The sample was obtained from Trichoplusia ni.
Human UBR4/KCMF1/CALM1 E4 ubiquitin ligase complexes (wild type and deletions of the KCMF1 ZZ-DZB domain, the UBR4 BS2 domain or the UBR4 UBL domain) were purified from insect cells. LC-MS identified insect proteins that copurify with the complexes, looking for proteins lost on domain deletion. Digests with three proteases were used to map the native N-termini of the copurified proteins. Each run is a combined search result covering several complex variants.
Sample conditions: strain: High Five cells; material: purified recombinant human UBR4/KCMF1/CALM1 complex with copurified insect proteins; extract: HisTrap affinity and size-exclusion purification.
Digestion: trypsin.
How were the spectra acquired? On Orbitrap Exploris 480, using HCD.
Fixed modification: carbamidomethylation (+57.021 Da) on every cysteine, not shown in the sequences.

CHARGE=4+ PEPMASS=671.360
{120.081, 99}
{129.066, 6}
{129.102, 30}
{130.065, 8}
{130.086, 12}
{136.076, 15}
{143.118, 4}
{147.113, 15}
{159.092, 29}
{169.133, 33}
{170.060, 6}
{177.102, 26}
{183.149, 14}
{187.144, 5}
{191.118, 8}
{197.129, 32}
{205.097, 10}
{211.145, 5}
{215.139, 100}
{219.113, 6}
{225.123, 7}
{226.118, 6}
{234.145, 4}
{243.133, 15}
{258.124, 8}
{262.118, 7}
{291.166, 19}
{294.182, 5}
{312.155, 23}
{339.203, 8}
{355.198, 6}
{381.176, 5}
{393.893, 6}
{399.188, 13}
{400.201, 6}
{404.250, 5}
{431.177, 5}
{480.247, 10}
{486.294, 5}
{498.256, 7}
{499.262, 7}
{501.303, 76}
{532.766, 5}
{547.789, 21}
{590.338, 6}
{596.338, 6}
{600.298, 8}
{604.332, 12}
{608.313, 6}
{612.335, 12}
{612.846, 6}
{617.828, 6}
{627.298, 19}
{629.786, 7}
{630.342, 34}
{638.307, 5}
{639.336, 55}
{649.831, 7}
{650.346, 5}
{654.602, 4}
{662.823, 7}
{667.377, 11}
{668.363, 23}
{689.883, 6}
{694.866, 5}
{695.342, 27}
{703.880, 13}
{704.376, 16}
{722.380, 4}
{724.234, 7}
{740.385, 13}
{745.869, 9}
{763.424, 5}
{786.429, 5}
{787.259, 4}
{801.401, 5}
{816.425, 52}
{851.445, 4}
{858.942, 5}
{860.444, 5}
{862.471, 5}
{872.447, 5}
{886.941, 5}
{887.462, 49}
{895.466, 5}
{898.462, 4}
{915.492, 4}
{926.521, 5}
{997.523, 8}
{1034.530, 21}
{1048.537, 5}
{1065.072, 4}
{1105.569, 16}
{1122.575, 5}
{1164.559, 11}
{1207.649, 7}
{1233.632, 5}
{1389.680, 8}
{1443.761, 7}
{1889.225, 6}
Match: EIPVDSVEIKEPIQAFAWEPIGSK
Certainty: 0.90
Runners-up: n/a
Elemental formula: C124H192N28O38
Cleavages seen: 16 of 23
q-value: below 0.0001
Peak labels: {"147.113": "y1", "234.145": "y2", "291.166": "y3", "404.250": "y4", "501.303": "y5", "630.342": "y6", "816.425": "y7", "887.462": "y8", "1034.530": "y9", "1105.569": "y10", "1233.632": "y11", "1443.761": "y13", "722.380": "y13^2+", "1065.072": "y19^2+", "1122.575": "y20^2+", "243.133": "b2", "740.385": "b7", "129.102": "y1-H2O", "130.086": "y1-NH3", "612.335": "y6-H2O", "400.201": "y7-NH3^2+", "608.313": "y11-H2O^2+", "225.123": "b2-H2O", "215.139": "a2", "169.133": "int(PV-CO)", "183.149": "int(IP-CO)", "191.118": "int(AF-CO)", "197.129": "int(PV)", "211.145": "int(IP)", "219.113": "int(AF)", "258.124": "int(AW)", "312.155": "int(PVD)", "339.203": "int(PIQ)", "355.198": "int(KEP)", "399.188": "int(PVDS)", "431.177": "int(DSVE)", "498.256": "int(PVDSV)", "627.298": "int(PVDSVE)", "120.081": "imm. F", "159.092": "imm. W"}